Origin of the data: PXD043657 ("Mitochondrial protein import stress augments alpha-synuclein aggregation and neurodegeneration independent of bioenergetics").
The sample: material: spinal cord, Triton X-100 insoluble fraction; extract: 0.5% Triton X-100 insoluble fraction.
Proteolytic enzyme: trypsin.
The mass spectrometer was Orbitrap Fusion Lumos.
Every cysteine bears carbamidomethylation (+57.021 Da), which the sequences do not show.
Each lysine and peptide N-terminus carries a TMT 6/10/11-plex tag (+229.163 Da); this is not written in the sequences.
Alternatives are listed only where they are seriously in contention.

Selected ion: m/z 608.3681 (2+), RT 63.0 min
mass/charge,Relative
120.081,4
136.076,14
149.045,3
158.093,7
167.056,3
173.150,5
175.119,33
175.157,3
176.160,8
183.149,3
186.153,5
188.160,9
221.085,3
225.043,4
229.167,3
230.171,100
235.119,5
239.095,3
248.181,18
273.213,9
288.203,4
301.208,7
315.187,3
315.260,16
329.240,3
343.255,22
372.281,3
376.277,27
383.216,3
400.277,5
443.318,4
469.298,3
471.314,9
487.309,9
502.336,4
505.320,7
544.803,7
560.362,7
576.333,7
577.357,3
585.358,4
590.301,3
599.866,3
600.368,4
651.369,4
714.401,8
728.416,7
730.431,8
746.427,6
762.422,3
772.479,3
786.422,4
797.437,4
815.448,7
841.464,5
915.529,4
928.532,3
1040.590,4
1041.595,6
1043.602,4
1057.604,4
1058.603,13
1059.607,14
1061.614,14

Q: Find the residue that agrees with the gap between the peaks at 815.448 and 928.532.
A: Delta = 113.084; match: leucine or isoleucine (L/I) (residue mass 113.084).

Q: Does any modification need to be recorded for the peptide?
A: Negative.

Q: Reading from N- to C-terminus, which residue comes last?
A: R, that is, arginine.

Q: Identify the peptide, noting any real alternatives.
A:
  AVGQETLLR (firm)

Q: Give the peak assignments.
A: 158.093 -> y1-NH3 | 175.119 -> y1 | 230.171 -> whole tag | 273.213 -> a1 | 288.203 -> y2 | 301.208 -> b1 | 372.281 -> a2 | 400.277 -> b2 | 502.336 -> y4 | 585.358 -> b4 | 714.401 -> b5 | 797.437 -> b6-H2O | 815.448 -> b6 | 915.529 -> y8 | 928.532 -> b7

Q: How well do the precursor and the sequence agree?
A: The theoretical m/z is 608.3666, which gives an error of +2.5 ppm.

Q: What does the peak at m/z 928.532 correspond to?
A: m/z 928.532 is b7: the first 7 residues (AVGQETL), charge 1+.